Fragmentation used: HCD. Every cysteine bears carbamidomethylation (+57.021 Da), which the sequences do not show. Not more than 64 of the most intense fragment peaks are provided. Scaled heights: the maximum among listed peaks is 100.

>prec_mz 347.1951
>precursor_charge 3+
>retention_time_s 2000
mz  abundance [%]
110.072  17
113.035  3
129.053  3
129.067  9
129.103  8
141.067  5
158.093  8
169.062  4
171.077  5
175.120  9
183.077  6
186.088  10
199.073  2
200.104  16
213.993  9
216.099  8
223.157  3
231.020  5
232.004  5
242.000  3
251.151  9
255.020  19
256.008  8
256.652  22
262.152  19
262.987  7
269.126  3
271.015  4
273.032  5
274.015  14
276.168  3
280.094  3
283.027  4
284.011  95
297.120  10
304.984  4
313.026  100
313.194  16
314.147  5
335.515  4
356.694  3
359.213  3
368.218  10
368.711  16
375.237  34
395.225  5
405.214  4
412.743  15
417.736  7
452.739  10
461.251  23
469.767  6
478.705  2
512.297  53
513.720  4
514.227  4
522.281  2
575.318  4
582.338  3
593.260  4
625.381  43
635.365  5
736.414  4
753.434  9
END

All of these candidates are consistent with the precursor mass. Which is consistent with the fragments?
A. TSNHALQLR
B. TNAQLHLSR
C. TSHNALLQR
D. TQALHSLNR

B, i.e. TNAQLHLSR.

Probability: 99%
Explained peaks:
- y1, 175.120
- y2, 262.152
- y3, 375.237
- y4, 512.297
- y4^2, 256.652
- y5, 625.381
- y5^2, 313.194
- y6, 753.434
- y7^2, 412.743
- y8^2, 469.767
- b2, 216.099
- y1-NH3, 158.093
- y6-NH3, 736.414
- y6-H2O^2, 368.218
- y6-NH3^2, 368.711
- y8-NH3^2, 461.251
- b2-NH3, 199.073
- b3-H2O, 269.126
- internal-NA, 186.088
- internal-AQ, 200.104
- internal-LH-CO, 223.157
- internal-LH, 251.151
- internal-NAQ, 314.147
- Imm-H, 110.072